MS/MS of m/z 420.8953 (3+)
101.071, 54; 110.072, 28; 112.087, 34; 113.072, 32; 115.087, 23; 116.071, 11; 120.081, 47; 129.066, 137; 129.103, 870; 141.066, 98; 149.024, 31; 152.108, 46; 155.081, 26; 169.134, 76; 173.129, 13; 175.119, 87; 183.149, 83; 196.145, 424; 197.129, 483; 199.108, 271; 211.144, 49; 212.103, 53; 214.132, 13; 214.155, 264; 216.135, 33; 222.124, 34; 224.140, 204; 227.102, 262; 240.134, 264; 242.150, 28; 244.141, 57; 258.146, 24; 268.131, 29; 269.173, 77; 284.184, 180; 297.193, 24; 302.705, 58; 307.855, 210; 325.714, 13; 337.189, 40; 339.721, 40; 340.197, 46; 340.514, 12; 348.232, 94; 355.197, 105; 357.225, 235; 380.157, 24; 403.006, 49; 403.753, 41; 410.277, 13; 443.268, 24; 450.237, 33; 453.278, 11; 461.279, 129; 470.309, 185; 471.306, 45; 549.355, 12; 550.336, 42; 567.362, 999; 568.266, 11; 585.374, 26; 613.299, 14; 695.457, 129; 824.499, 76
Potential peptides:
- QLPEKPLLS[Phospho]R, 99%
Elemental formula: C53H94N15O18P
Monoisotopic mass: 1259.6639 Da
Share of listed intensity explained: 42%
Order not fixed by the main ion series: Q1-L2, P3-P6, L8-S9
Labelled peaks:
ion	m/z
y(1)	175.119
y(4)	568.266
y(8)^3	340.514
b(2)	242.150
b(7)^2	403.753
y(2)-98	244.141
y(3)-98	357.225
y(4)-98	470.309
y(5)-98	567.362
y(5)-98^2	284.184
y(6)-98	695.457
y(6)-98^2	348.232
y(7)-98	824.499
y(8)-98^2	461.279
b(2)-18	224.140
b(4)-18	450.237
a(1)	101.071
a(2)	214.155
internal PEK-18	337.189
internal PEK	355.197
immonium R-17	112.087
y(4)-98+i	471.306

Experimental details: The sample was sourced from Neurospora crassa. The measurements were made on Q Exactive.